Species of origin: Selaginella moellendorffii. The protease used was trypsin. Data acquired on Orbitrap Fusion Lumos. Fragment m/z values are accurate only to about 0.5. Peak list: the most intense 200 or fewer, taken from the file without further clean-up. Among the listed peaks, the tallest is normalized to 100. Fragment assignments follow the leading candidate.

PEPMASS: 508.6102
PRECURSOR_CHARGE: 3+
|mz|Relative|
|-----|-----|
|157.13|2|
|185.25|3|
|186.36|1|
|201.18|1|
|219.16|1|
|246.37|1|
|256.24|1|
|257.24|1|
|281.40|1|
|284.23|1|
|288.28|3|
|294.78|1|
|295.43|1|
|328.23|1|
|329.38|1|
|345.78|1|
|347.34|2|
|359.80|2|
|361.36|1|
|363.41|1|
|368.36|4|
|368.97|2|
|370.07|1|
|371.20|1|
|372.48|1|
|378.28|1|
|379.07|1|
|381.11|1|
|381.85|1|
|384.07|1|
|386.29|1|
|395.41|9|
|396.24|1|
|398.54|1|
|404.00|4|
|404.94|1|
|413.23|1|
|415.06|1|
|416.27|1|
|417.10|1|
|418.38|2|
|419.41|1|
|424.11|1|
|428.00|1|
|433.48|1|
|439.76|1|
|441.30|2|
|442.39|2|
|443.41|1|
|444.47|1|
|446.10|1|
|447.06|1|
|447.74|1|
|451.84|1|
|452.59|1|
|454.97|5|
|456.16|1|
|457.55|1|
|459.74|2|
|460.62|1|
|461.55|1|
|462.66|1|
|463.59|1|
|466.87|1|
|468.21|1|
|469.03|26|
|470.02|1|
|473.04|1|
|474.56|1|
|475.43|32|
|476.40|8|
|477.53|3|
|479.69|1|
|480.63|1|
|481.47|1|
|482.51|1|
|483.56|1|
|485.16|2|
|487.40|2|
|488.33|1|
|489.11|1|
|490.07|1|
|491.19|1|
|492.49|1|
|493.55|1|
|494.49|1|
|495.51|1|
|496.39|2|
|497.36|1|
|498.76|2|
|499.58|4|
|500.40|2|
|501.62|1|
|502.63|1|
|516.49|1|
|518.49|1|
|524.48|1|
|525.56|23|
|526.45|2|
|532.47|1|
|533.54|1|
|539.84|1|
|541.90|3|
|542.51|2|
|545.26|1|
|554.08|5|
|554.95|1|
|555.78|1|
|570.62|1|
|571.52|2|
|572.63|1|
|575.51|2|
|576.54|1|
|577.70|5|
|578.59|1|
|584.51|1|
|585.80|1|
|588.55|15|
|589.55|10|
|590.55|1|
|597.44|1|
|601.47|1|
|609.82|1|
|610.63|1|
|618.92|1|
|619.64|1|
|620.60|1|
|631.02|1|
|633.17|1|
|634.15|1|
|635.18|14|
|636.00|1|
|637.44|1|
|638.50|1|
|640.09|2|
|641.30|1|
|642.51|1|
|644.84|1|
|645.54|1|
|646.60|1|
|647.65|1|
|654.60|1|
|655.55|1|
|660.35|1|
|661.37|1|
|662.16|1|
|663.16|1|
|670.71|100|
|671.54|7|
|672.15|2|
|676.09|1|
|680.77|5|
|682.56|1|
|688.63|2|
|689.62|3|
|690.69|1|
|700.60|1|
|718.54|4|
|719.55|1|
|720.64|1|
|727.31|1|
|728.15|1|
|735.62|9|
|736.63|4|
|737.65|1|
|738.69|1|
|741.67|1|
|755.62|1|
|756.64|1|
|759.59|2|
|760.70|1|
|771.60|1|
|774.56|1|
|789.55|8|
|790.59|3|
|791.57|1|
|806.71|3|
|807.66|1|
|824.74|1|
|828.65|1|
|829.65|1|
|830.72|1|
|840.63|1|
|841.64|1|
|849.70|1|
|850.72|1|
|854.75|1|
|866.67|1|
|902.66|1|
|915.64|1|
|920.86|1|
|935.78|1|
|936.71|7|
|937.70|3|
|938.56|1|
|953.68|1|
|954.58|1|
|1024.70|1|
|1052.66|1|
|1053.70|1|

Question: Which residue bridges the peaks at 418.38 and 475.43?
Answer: Peak-to-peak difference 57.05; matches glycine (G), residue mass 57.02.

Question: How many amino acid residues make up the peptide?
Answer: The peptide is 14 residues long.

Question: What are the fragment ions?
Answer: 418.38 y4, 475.43 y5, 588.55 y6, 735.62 y7, 368.36 y7^2, 806.71 y8, 404.00 y8^2, 718.54 b6, 789.55 b7, 936.71 b8, 469.03 b8^2, 525.56 b9^2, 554.08 b10^2, 640.09 b12^2, 419.41 y4 13C, 476.40 y5 13C, 719.55 b6 13C, 736.63 y7 13C, 790.59 b7 13C, 807.66 y8 13C, 937.70 b8 13C

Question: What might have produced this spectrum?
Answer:
* M(ox)KEIAEAFLGATVK (confidence 0.99)

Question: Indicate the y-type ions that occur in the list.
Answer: y4, y5, y6, y7 and y8.

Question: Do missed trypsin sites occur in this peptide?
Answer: 1, namely after K2.

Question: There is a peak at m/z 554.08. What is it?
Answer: Identity of m/z 554.08: b10^2 - the first 10 residues (MKEIAEAFLG), charge 2+.

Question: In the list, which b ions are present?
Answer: b6, b7, b8, b9, b10 and b12.